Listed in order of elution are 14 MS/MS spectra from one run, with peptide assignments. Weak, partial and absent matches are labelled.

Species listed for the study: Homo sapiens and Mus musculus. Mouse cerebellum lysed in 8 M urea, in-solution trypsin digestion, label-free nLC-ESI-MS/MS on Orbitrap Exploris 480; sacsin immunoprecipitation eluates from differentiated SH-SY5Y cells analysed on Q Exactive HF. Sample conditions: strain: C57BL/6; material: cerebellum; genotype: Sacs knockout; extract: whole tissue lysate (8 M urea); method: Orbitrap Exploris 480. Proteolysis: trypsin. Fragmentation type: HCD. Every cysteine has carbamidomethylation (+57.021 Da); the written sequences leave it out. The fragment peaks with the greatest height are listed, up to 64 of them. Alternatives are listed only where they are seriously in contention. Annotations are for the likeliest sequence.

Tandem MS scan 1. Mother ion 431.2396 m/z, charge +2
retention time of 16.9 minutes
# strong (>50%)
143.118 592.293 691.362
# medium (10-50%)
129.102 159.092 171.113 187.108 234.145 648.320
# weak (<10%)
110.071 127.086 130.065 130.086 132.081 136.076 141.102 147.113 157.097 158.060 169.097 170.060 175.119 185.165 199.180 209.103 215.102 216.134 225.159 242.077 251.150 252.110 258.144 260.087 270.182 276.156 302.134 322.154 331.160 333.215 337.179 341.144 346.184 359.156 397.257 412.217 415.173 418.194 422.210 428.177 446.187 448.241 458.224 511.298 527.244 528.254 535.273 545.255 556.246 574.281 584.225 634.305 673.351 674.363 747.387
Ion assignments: {"y1 +K": 147.113, "y2 +S": 234.145, "y3 +V": 333.215, "y4 +D": 448.241, "y5 +S": 535.273, "y6 +G": 592.293, "y7 +V": 691.362, "y7^2+": 346.184, "b2 +GI": 171.113, "b3 +V": 270.182, "y1-18": 129.102, "y1-17": 130.086, "y2-18": 216.134, "y6-18": 574.281, "y7-18": 673.351, "y7-18^2+": 337.179, "a2": 143.118, "internal VG": 157.097, "internal VS-18": 169.097, "internal VS": 187.108, "internal DV": 215.102, "internal GSD-18": 242.077, "internal GSD": 260.087, "internal SDV": 302.134, "internal VGSD": 359.156}
Plausible peptides:
  GIVGSDVSK | 90%
Elemental formula: C36H64N10O14; Intensity explained: 77%; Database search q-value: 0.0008

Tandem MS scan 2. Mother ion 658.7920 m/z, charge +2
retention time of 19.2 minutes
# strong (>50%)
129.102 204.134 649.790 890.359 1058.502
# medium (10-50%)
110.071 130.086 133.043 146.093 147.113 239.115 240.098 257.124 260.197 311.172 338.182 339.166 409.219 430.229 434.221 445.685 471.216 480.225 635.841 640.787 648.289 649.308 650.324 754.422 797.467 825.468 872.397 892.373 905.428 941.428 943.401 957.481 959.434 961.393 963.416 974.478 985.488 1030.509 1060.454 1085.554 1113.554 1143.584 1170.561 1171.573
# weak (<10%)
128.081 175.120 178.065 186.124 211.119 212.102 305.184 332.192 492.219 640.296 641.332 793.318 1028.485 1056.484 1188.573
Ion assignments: {"y1 +K": 147.113, "y2 +G": 204.134, "y3 +T": 305.184, "y4 +E": 434.221, "y7 +M(ox)D(-h2o)D": 793.318, "y8 +P": 890.359, "y8^2+": 445.685, "y9 +A": 961.393, "y10 +V": 1060.454, "b2 +QQ": 257.124, "y1-18": 129.102, "y1-17": 130.086, "y2-18": 186.124, "b2-18": 239.115, "b2-17": 240.098, "b3-18": 338.182, "b3-17": 339.166, "b4-18": 409.219, "p-18^2+": 649.790}
Plausible peptides:
  QQVAPM(ox)D(-h2o)DETGK | 40%
  QQVAPM(ox)DD(-h2o)ETGK | 40%
The site of the modification is ambiguous.

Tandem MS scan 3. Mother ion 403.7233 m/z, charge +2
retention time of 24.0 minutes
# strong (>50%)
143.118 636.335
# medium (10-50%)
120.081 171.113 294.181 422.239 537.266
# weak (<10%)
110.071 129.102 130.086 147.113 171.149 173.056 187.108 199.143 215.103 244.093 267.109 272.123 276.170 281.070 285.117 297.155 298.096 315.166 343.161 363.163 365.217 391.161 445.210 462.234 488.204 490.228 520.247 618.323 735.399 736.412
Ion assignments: {"y1 +K": 147.113, "y2 +F": 294.181, "y3 +A": 365.217, "y4 +G": 422.239, "y5 +D": 537.266, "y6 +V": 636.335, "y7 +V": 735.399, "b2 +AV": 171.113, "y1-18": 129.102, "y1-17": 130.086, "y2-18": 276.170, "y6-18": 618.323, "a2": 143.118, "internal VV-28": 171.149, "internal DG": 173.056, "internal VD-28": 187.108, "internal VV": 199.143, "internal VD": 215.103, "internal DGA": 244.093, "internal VDG": 272.123, "internal VDGA": 343.161, "internal DGAF": 391.161, "Imm-F": 120.081}
Plausible peptides:
  AVVDGAFK | 99%
Elemental formula: C37H59N9O11; Intensity explained: 90%; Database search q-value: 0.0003

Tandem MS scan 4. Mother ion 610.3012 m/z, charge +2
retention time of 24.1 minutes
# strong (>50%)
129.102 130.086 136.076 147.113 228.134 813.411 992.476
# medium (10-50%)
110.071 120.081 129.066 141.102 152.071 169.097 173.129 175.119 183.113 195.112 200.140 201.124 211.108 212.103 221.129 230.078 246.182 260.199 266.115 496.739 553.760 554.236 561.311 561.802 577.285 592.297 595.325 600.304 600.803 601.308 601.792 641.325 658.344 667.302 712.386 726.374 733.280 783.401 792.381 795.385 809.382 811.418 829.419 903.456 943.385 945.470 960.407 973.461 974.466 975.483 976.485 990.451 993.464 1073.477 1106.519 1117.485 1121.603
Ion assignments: -
Plausible peptides: no reliable match

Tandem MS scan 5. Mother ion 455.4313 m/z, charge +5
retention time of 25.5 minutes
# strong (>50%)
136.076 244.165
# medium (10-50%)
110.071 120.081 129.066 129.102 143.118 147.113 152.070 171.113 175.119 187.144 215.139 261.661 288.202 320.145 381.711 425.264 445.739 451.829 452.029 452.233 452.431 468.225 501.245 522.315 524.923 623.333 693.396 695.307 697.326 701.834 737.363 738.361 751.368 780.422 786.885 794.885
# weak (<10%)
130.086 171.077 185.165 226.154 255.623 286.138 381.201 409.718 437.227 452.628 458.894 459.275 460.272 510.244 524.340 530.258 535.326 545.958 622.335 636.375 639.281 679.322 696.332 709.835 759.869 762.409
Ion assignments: -
Plausible peptides: no peptide assigned

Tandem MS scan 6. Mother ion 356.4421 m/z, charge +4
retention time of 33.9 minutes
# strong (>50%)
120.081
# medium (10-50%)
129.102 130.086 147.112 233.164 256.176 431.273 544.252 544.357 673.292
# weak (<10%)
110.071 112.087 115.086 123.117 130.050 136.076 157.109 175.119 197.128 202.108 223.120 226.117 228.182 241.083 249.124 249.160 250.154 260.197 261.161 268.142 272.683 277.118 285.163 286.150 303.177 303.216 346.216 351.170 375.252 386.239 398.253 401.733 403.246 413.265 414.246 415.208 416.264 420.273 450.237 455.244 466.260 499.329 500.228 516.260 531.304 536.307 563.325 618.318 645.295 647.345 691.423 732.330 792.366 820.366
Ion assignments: {"y1 +K": 147.112, "y2 +R": 303.216, "y3 +Q": 431.273, "y4 +L": 544.357, "y4^2+": 272.683, "y5 +F": 691.423, "y5^2+": 346.216, "y6^2+ +E(-h2o)": 401.733, "y7^2+ +E": 466.260, "b6": 732.330, "y1-18": 129.102, "y1-17": 130.086, "y3-18": 413.265, "y3-17": 414.246, "internal FL-28": 233.164, "internal EE(-h2o)": 241.083, "internal FE-28": 249.124, "internal FL": 261.161, "internal FE": 277.118, "internal LQR": 398.253, "internal RFEE(-h2o)": 544.252, "Imm-R-17": 112.087, "Imm-F": 120.081}
Plausible peptides:
  STRFEE(-h2o)FLQRK | 65%
  ST(-h2o)RFEEFLQRK | 10%
  STRFE(-h2o)EFLQRK | 5%
  S(-h2o)TRFEEFLQRK | 5%
The site of the modification is ambiguous.

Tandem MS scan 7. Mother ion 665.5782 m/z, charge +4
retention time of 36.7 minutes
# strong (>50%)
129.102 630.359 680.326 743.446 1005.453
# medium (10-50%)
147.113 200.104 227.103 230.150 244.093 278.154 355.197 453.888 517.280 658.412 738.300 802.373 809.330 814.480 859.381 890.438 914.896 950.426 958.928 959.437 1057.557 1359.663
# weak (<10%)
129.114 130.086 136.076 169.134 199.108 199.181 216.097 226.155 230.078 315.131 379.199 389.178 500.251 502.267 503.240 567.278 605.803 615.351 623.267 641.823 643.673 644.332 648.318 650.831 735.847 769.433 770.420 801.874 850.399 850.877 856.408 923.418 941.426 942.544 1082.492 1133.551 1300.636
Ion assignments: {"y2 +KM": 278.154, "y3 +T": 379.199, "y5 +S(fo)E": 623.267, "y6 +D": 738.300, "y7 +A": 809.330, "y9 +PV": 1005.453, "y9^2+": 503.240, "y10 +K": 1133.551, "y10^2+": 567.278, "y12 +PE": 1359.663, "y12^2+": 680.326, "y12^3+": 453.888, "y14^2+ +NE": 801.874, "y15^2+ +D": 859.381, "y16^2+ +Q": 923.418, "y17^2+ +A": 958.928, "b2 +KP": 226.155, "b4 +YQ": 517.280, "b5 +L": 630.359, "b6 +I": 743.446, "b7 +A": 814.480, "b8 +Q": 942.544, "b9 +D": 1057.557, "b11 +NE": 1300.636, "b11^2+": 650.831, "y13-18^2+": 735.847, "y15-17^2+": 850.877, "y16-17^2+": 914.896, "y17-17^2+": 950.426, "b4-17": 500.251, "b11-18^2+": 641.823, "internal EP-28": 199.108, "internal AQ": 200.104, "internal QD-28": 216.097, "internal EP": 227.103, "internal DN": 230.078, "internal TK": 230.150, "internal QD": 244.093, "internal AQD": 315.131, "internal PEK": 355.197, "internal PYQL": 502.267, "internal PYQLI": 615.351, "Imm-Y": 136.076, "y14^2+ isotope": 802.373, "y17^2+ isotope": 959.437}
Plausible peptides:
  KPYQLIAQDNEPEKPVADS(fo)ETKM | 80%
  KPYQLIAQDNEPEKPVADSET(fo)KM | 5%
The site of the modification is ambiguous.

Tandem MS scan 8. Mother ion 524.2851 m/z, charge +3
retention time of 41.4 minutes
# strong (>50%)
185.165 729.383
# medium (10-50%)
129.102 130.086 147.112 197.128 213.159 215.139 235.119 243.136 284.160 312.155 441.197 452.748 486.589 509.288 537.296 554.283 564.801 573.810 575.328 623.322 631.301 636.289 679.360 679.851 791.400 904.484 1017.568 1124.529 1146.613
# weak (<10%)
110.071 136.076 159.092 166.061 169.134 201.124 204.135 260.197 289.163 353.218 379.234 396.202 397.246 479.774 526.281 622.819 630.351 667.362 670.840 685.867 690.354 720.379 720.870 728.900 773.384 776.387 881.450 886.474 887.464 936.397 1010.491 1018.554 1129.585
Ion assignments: {"y1 +K": 147.112, "y2 +G": 204.135, "y5 +RQS": 575.328, "y6 +D": 690.354, "y7 +T": 791.400, "y7^2+": 396.202, "y8 +I": 904.484, "y8^2+": 452.748, "y9 +I": 1017.568, "y9^2+": 509.288, "y10 +E": 1146.613, "y10^2+": 573.810, "y11^2+ +I": 630.351, "y13^2+ +DT(-h2o)": 729.383, "y13^3+": 486.589, "b3 +IDT(-h2o)": 312.155, "b5 +IE": 554.283, "b6 +I": 667.362, "y1-18": 129.102, "y1-17": 130.086, "y7-18": 773.384, "y8-18": 886.474, "y8-17": 887.464, "y10-17": 1129.585, "y10-18^2+": 564.801, "y13-18^2+": 720.379, "y13-17^2+": 720.870, "a2": 201.124, "a3": 284.160, "internal T(-h2o)I-28": 169.134, "internal T(-h2o)I": 197.128, "internal IT": 215.139, "internal IE": 243.136, "internal DT(-h2o)IE": 441.197}
Plausible peptides:
  IDT(-h2o)IEIITDRQSGK | 60%
  ID(-h2o)TIEIITDRQSGK | 25%
The site of the modification is ambiguous.

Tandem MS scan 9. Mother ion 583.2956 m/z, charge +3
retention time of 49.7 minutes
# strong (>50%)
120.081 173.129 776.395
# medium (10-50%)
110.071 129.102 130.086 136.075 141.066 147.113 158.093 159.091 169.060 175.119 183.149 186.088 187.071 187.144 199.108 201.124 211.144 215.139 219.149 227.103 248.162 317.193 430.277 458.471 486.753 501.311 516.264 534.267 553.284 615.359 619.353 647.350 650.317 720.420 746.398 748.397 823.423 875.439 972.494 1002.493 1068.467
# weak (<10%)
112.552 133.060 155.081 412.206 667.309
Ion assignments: {"y1 +R": 175.119, "y3 +AA": 317.193, "y4 +L": 430.277, "y5 +A": 501.311, "y6 +N": 615.359, "y7 +M": 746.398, "y8 +E": 875.439, "y9 +P": 972.494, "y9^2+": 486.753, "b4": 534.267, "b5 +L": 647.350, "b6 +E": 776.395, "b8 +PE": 1002.493, "y1-17": 158.093, "a5": 619.353, "a6": 748.397, "internal NA": 186.088, "internal TL-28": 187.144, "internal EP-28": 199.108, "internal TL": 215.139, "internal EP": 227.103, "Imm-F": 120.081}
Plausible peptides:
  RFETLEPEMNALAAR | 99%
Elemental formula: C75H122N22O24S; Intensity explained: 59%; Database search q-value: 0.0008

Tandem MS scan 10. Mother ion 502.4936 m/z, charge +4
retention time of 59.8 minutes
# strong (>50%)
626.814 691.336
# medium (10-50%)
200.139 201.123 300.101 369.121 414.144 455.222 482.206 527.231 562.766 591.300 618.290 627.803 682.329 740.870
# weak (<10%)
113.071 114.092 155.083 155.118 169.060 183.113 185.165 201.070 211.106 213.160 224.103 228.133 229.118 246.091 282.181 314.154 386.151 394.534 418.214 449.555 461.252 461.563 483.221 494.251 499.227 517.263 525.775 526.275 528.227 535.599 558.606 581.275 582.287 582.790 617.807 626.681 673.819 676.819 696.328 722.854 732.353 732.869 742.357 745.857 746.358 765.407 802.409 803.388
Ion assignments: {"y7": 765.407, "y8^2+ +R": 461.252, "y9^2+ +E": 525.775, "y10^2+ +M": 591.300, "y10^3+": 394.534, "y11^2+ +A": 626.814, "y11^3+": 418.214, "y12^2+ +E": 691.336, "y13^2+ +V": 740.870, "y13^3+": 494.251, "b2 +(pyro)-EG": 169.060, "b3 +M": 300.101, "b4 +N": 414.144, "b5 +I": 527.231, "y9-17^2+": 517.263, "y10-18^2+": 582.287, "y10-17^2+": 582.790, "y11-18^2+": 617.807, "y11-17^2+": 618.290, "y12-18^2+": 682.329, "y13-17^2+": 732.353, "a4": 386.151, "internal IV-28": 185.165, "internal NI-28": 200.139, "internal VE-28": 201.123, "internal VE-18": 211.106, "internal IV": 213.160, "internal NI": 228.133, "internal VE": 229.118, "internal MN": 246.091, "y9^2+ isotope": 526.275}
Plausible peptides:
  (pyro)-EGMNIVEAMERFGSRNGK | 75%

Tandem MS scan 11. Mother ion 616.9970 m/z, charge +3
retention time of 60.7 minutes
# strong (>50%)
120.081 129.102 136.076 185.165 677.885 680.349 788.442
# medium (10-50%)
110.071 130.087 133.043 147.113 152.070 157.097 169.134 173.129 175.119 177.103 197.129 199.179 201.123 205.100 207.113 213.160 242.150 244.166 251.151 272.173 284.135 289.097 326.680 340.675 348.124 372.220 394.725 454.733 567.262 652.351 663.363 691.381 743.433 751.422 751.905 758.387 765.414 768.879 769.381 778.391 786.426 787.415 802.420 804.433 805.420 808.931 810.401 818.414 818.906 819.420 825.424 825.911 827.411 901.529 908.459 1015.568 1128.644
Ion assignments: -
Plausible peptides: none found

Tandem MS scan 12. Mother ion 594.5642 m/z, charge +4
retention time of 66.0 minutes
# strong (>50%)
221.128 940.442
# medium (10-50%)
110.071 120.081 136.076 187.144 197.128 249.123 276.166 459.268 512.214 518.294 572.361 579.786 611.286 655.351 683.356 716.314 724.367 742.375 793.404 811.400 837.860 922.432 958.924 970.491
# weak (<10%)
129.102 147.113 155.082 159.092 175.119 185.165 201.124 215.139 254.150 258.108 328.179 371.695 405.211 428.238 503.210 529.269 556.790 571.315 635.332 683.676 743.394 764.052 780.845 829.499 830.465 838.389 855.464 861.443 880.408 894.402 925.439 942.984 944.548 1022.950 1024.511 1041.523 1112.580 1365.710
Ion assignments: {"y1 +R": 175.119, "y2 +T": 276.166, "y3 +E": 405.211, "y4 +I": 518.294, "y5 +H": 655.351, "y5^2+": 328.179, "y6 +S": 742.375, "y6^2+": 371.695, "y7 +L": 855.464, "y7^2+": 428.238, "y8 +D": 970.491, "y9 +A": 1041.523, "y10 +A": 1112.580, "y10^2+": 556.790, "y13 +PGV": 1365.710, "y13^2+": 683.356, "y15^2+ +HT(-h2o)": 793.404, "y15^3+": 529.269, "y18^2+ +DIA": 942.984, "y19^2+ +Y": 1024.511, "b2 +LT": 215.139, "y6-18": 724.367, "b2-18": 197.128, "a2": 187.144, "internal PGV": 254.150, "internal AAD": 258.108, "Imm-H": 110.071, "Imm-Y": 136.076}
Plausible peptides:
  LTLYDIAHT(-h2o)PGVAADLSHIETR | 80%
  LTLYD(-h2o)IAHTPGVAADLSHIETR | 5%
The site of the modification is ambiguous.

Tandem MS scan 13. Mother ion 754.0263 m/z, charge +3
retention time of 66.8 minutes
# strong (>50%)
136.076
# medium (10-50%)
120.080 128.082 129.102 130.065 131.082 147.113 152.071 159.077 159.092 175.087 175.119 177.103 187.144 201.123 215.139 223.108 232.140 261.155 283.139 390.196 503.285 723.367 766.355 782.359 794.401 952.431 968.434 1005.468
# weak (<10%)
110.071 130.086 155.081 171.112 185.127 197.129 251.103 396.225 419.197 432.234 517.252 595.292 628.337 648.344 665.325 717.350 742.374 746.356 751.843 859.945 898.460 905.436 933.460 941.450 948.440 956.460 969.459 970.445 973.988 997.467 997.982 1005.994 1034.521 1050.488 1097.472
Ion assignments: {"y1 +R": 175.119, "y3 +WA": 432.234, "y4 +Y": 595.292, "y6 +GN": 766.355, "y7 +W(ox)": 968.434, "y8 +E": 1097.472, "y15^2+": 941.450, "y16^2+ +Q": 1005.468, "b2 +SY": 251.103, "b5 +QLR": 648.344, "b9": 1050.488, "a2": 223.108, "Imm-Y": 136.076, "Imm-W": 159.092}
Plausible peptides:
  SYQLRP(ox)GTMIEW(ox)GNYWAR | 45%
  SYQLRPGTM(ox)IEW(ox)GNYWAR | 25%
The site of the modification is ambiguous.

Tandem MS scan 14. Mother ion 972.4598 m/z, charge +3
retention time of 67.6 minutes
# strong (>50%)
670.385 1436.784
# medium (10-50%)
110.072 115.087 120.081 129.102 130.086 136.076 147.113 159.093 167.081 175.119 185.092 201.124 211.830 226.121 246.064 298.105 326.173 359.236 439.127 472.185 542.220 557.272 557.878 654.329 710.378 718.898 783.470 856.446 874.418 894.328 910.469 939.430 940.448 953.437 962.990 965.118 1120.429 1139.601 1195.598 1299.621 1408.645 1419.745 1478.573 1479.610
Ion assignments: {"y1 +R": 175.119, "y3 +AI": 359.236, "y6 +PVD": 670.385, "y7 +L": 783.470, "y10 +NNQ": 1139.601, "y13 +PSL": 1436.784, "y13^2+": 718.898, "b3 +CYD": 439.127, "b8": 894.328, "b10 +PE": 1120.429, "b13 +MNI": 1478.573, "y13-17": 1419.745, "y13-17^2+": 710.378, "internal SP-18": 167.081, "internal SP": 185.092, "internal SL": 201.124, "internal PEMN": 472.185, "Imm-Y": 136.076}
Plausible peptides:
  CYDSPPSSPEMNIPSLNNQLPVDAIR selected as M+1 | 75%
  CYDSPPSSPEMN(deam)IPSLNNQLPVDAIR | 15%
Deamidation and a 13C precursor both add about 1 Da.